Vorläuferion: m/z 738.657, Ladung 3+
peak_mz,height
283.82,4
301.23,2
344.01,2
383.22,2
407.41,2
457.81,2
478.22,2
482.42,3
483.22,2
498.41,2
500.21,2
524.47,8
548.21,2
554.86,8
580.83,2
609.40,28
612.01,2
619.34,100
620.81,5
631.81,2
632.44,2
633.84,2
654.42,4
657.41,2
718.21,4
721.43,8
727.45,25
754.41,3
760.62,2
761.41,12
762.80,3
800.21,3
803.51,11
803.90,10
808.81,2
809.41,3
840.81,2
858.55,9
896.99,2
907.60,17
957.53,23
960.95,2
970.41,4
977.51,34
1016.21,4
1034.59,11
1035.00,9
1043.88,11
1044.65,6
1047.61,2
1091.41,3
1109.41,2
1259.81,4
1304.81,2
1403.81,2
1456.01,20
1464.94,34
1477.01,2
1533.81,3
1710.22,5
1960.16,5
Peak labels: 609.40 -> y5, 554.86 -> y9^2+, 619.34 -> y10^2+ +E, 727.45 -> y12^2+ +TD, 858.55 -> y14^2+ +FD, 907.60 -> y15^2+ +V, 957.53 -> y16^2+ +V, 1043.88 -> y18^2+ +GD, 301.23 -> b3 +KGD, 761.41 -> b7, 977.51 -> b9 +TD, 803.51 -> b14^2+, 970.41 -> b17^2+ +TTM, 482.42 -> b5-NH3, 1034.59 -> b18^2+ or y18-H2O^2+
Ranked matches:
1. KGDVVFDTDERPMDTTMEK, 0.99
Modifications: none
Monoisotopic mass: 2212.9980 Da
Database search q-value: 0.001
Protein's organism: Desulfonema limicola
Neutral mass: 2212.949 Da
Residues whose order the peaks leave open: G2-D3, F6-D7, T8-D9, R11-D14, T15-M17, E18-K19

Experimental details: Derived from Desulfonema limicola str. Jadebusen. Recorded for this sample: strain: Jadebusen; material: cells; extract: whole-cell urea/thiourea lysate, tryptic in-solution digest (shotgun). Protease for the digest: trypsin. Instrument used: Bruker Daltonics amaZon series. Low-resolution MS/MS; allow 0.5 m/z on fragment masses.